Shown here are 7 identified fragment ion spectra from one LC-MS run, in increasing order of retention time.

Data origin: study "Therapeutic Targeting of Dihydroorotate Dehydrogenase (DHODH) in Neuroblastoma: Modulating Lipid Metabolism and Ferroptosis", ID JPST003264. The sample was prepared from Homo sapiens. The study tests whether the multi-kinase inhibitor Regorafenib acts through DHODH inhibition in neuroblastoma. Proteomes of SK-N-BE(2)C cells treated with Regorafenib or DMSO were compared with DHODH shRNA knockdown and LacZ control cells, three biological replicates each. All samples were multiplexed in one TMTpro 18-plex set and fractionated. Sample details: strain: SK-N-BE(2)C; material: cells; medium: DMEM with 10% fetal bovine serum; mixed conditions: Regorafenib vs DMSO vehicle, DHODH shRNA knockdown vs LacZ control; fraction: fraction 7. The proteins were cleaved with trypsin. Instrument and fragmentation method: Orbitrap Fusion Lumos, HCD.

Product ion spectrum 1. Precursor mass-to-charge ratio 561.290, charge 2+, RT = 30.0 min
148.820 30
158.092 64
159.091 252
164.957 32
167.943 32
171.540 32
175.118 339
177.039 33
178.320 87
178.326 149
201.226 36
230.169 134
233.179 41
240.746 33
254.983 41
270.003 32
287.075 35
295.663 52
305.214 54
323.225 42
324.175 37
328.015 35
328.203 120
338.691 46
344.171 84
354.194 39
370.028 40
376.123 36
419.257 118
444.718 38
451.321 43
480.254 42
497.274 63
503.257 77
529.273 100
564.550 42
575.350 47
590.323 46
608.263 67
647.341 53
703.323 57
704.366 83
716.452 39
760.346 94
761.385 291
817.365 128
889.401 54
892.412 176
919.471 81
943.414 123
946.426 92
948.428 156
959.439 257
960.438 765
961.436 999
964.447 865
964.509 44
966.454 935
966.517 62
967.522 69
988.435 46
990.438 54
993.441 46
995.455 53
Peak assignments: 175.12 (y1 +R); 703.32 (y8); 760.35 (y9 +G); 419.26 (b2 +(+304.21)-GG); 590.32 (b5 +GGG); 647.34 (b6 +G); 704.37 (b7 +G); 761.39 (b8 +G); 158.09 (y1-NH3); 344.17 (y2-NH3); 159.09 (imm W); 305.21 (intact tag)
Leading candidate: (+304.21)-GGGGGGGGWR (99%)

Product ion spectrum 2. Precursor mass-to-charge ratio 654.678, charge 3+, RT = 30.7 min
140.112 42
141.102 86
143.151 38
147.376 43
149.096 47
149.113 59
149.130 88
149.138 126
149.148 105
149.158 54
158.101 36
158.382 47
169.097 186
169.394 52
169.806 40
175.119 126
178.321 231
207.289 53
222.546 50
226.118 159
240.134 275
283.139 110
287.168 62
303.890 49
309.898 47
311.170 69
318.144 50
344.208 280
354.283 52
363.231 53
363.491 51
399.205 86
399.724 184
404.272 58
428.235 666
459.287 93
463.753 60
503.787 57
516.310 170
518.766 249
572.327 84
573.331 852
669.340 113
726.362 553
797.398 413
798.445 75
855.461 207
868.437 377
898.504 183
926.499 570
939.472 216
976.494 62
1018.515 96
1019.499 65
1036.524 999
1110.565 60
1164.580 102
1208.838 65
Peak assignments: 175.12 (y1 +R); 399.21 (y3 +SH); 669.34 (y7); 726.36 (y8 +G); 797.40 (y9 +A); 868.44 (y10 +A); 939.47 (y11 +A); 1036.52 (y12 +P); 518.77 (y12 2+); 1164.58 (y14 +GA); 459.29 (b2 +(+304.21)-PG); 516.31 (b3 +G); 573.33 (b4 +G); 798.45 (b6 +PQ); 855.46 (b7 +G); 926.50 (b8 +A); 1018.52 (y12-H2O); 1019.50 (y12-NH3); 898.50 (a8); 141.10 (AP-CO internal); 169.10 (AP internal); 226.12 (PQ internal); 240.13 (APA internal); 283.14 (GPQ internal); 311.17 (APAA internal)
Leading candidate: (+304.21)-PGGGPQGAPAAAGGGGVSHR (99%)

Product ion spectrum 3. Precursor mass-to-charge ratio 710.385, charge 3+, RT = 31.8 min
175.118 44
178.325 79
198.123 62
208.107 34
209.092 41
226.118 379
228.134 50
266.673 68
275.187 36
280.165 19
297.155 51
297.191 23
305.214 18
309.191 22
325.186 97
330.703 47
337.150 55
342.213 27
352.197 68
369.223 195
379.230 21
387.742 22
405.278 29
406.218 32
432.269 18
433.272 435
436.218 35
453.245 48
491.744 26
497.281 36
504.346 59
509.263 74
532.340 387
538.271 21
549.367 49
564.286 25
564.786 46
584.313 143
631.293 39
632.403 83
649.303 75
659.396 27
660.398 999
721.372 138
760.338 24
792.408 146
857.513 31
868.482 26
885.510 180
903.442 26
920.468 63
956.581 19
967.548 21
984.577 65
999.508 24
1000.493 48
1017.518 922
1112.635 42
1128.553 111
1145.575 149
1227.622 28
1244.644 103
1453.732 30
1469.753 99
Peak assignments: 175.12 (y1 +R); 369.22 (y3 +PP); 497.28 (y4 +Q); 584.31 (y5 +S); 721.37 (y6 +H); 792.41 (y7 +A); 920.47 (y8 +Q); 1017.52 (y9 +P); 509.26 (y9 2+); 1145.58 (y10 +Q); 1244.64 (y11 +V); 1469.75 (y13 +PQ); 433.27 (b1 +(+304.21)-Q); 532.34 (b2 +V); 660.40 (b3 +Q); 885.51 (b5 +PQ); 984.58 (b6 +V); 1112.64 (b7 +Q); 352.20 (y3-NH3); 903.44 (y8-NH3); 999.51 (y9-H2O); 1000.49 (y9-NH3); 1128.55 (y10-NH3); 564.29 (y10-H2O 2+); 1227.62 (y11-NH3); 868.48 (b5-NH3); 967.55 (b6-NH3); 405.28 (a1); 504.35 (a2); 632.40 (a3); 857.51 (a5); 956.58 (a6); 198.12 (QP-CO internal); 226.12 (QP internal); 228.13 (VQ internal); 297.16 (PQA internal); 325.19 (VQP internal); 453.25 (VQPQ internal); 649.30 (PQAHSQ internal); 305.21 (intact tag)
Leading candidate: (+304.21)-QVQPQVQPQAHSQPPR (99%)

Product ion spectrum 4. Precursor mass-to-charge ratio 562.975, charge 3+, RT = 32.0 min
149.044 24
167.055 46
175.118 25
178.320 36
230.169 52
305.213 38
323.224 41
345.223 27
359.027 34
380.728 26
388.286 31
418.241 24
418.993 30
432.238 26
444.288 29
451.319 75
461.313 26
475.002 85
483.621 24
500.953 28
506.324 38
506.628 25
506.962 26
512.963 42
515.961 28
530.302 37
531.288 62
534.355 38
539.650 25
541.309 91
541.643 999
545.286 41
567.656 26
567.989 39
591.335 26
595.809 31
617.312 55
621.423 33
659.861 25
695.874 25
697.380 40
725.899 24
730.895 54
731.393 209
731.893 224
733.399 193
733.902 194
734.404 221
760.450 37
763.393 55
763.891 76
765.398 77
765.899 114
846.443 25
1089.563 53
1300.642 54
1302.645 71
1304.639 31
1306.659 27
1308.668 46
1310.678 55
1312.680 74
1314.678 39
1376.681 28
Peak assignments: 451.32 (y1 +K(+304.21)); 461.31 (b1 +(+304.21)-R); 432.24 (b5 2+); 1089.56 (b7 +PE); 545.29 (b7 2+); 534.36 (y2-CH4SO); 760.45 (y4-CH4SO); 846.44 (b5-NH3); 541.64 (parent-CH4SO 3+); 305.21 (intact tag)
Leading candidate: (+304.21)-RPMSSPEM(+15.99)K(+304.21) (90%)

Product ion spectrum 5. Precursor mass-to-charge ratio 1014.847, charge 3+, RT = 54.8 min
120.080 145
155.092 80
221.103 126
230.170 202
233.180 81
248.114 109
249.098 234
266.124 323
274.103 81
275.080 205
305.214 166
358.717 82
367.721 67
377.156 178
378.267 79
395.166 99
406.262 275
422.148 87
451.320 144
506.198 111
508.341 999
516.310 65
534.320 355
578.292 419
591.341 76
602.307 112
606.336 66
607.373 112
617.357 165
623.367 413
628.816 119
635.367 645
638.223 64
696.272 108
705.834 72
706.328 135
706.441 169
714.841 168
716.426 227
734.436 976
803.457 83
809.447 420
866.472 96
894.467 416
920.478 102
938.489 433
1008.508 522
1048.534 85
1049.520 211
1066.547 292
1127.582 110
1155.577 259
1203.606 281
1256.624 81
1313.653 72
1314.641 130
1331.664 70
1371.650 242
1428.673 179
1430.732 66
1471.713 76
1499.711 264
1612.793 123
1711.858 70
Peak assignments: 451.32 (y1 +K(+304.21)); 508.34 (y2 +G); 623.37 (y3 +D); 809.45 (y4 +W); 938.49 (y5 +E); 1066.55 (y6 +Q); 1203.61 (y7 +H); 602.31 (y7 2+); 1331.66 (y8 +Q); 1430.73 (y9 +V); 406.26 (b1 +(+304.21)-T); 534.32 (b2 +Q); 635.37 (b3 +T); 734.44 (b4 +V); 894.47 (b5 +C(+57.02)); 1008.51 (b6 +N); 1155.58 (b7 +F); 1256.62 (b8 +T); 1371.65 (b9 +D); 1428.67 (b10 +G); 1499.71 (b11 +A); 1612.79 (b12 +L); 1711.86 (b13 +V); 606.34 (y3-NH3); 920.48 (y5-H2O); 1048.53 (y6-H2O); 1049.52 (y6-NH3); 1313.65 (y8-H2O); 1314.64 (y8-NH3); 516.31 (b2-H2O); 617.36 (b3-H2O); 716.43 (b4-H2O); 378.27 (a1); 607.37 (a3); 706.44 (a4); 866.47 (a5); 1127.58 (a7); 1471.71 (a11); 266.12 (QH internal); 274.10 (TDG internal); 275.08 (C(+57.02)N internal); 377.16 (HQE-H2O internal); 395.17 (HQE internal); 422.15 (C(+57.02)NF internal); 120.08 (imm F); 305.21 (intact tag)
Leading candidate: (+304.21)-TQTVC(+57.02)NFTDGALVQHQEWDGK(+304.21) (99%)

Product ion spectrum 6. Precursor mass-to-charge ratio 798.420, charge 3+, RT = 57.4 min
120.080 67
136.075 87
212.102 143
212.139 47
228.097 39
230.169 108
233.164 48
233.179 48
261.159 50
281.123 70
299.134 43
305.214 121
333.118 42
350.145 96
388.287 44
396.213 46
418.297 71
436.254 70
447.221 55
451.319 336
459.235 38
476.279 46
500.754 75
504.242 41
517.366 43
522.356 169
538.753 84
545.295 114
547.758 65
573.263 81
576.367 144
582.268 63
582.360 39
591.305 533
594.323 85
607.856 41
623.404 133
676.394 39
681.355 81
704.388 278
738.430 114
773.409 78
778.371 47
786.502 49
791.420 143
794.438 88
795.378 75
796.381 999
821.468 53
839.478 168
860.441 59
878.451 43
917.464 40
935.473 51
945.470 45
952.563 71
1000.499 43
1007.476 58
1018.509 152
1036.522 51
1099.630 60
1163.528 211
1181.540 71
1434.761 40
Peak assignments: 451.32 (y1 +K(+304.21)); 522.36 (y2 +A); 623.40 (y3 +T); 738.43 (y4 +D); 839.48 (y5 +T); 952.56 (y6 +L); 1099.63 (y7 +F); 436.25 (b1 +(+304.21)-M); 594.32 (b3 +SA); 681.36 (b4 +S); 796.38 (b5 +D); 1007.48 (b7 +PN); 1181.54 (b9 +SS); 821.47 (y5-H2O); 778.37 (b5-H2O); 1163.53 (b9-H2O); 212.10 (PN internal); 233.16 (IF-CO internal); 261.16 (IF internal); 281.12 (PNS-H2O internal); 299.13 (PNS internal); 120.08 (imm F); 305.21 (intact tag)
Leading candidate: (+304.21)-MSASDPNSSIFLTDTAK(+304.21) (99%)

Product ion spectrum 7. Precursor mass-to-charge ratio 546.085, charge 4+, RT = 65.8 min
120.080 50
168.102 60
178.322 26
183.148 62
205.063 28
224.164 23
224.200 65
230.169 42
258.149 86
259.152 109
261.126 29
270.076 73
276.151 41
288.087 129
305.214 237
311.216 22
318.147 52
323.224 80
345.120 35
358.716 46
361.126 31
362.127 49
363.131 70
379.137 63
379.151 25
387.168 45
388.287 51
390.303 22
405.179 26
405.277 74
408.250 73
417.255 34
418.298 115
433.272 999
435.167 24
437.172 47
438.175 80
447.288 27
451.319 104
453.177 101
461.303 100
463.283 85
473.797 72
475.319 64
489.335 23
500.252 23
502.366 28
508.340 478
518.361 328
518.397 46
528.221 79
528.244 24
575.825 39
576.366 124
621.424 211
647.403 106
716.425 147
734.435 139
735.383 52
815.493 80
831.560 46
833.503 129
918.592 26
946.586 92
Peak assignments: 451.32 (y1 +K(+304.21)); 508.34 (y2 +G); 621.42 (y3 +L); 311.22 (y3 2+); 831.56 (y5 +PI); 918.59 (y6 +S); 463.28 (b2 +(+304.21)-SA); 576.37 (b3 +L); 647.40 (b4 +A); 734.44 (b5 +S); 833.50 (b6 +V); 946.59 (b7 +I); 716.43 (b5-H2O); 815.49 (b6-H2O); 318.15 (IM(+15.99)G internal); 405.18 (M(+15.99)GLS internal); 305.21 (intact tag)
Leading candidate: (+304.21)-SALASVIM(+15.99)GLSPILGK(+304.21) (99%)